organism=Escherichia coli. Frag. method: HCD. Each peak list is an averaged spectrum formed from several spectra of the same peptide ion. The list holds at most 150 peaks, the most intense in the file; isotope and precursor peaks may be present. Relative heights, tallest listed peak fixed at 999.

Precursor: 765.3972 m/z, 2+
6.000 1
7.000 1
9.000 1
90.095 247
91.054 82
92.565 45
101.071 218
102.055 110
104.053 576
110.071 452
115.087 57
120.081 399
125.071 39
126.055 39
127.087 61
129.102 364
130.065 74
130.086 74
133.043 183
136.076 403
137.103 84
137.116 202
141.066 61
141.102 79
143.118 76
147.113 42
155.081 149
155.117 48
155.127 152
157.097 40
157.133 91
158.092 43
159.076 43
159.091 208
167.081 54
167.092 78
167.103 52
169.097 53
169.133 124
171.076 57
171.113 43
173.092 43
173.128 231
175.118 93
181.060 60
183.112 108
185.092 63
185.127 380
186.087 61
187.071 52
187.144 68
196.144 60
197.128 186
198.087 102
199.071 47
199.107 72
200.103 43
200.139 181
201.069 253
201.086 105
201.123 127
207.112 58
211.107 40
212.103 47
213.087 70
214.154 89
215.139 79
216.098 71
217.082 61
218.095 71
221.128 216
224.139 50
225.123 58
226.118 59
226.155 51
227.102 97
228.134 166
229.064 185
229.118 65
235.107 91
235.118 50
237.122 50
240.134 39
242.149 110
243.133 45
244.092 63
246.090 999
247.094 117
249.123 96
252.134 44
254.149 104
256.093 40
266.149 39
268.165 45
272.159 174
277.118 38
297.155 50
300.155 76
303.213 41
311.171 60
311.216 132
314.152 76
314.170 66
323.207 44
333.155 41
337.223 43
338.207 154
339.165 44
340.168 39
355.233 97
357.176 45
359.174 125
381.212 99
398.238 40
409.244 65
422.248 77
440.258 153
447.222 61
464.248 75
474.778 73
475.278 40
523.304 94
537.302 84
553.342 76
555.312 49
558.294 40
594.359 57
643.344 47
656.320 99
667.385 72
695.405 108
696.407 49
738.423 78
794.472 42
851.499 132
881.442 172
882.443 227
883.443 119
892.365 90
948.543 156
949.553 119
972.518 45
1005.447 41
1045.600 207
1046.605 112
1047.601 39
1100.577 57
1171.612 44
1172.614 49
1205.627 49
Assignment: MNIAGASFANIEGVK[Label:13C(6)15N(2)]
Posterior probability: 99%
Alternative assignments: n/a
PTMs: a heavy SILAC label on K15; Monoisotopic mass: 1528.7799 Da; Matched intensity: 27%; Backbone bonds with an ion: 10 of 14; Protein match: Selenide, water dikinase (selD, P16456); Taxon: Escherichia coli; Residues the ladder does not order: M1-N2, G5-A6, S7-F8, G13-V14
Peaks accounted for:
155.13	y1
311.22	y3
440.26	y4
553.34	y5
667.39	y6
738.42	y7
972.52	y9
1100.58	y11
1171.61	y12
246.09	b2
359.17	b3
137.12	y1-H2O
422.25	y4-H2O
229.06	b2-NH3
218.10	a2
198.09	internal GAS-H2O
200.10	internal AGA
216.10	internal GAS
242.15	internal IAG
300.16	internal IEG
333.16	internal FAN
339.17	internal NIE-H2O
357.18	internal NIE
102.06	imm(E)
104.05	imm(M)
120.08	imm(F)
247.09	b2 iso1
1172.61	y12 iso1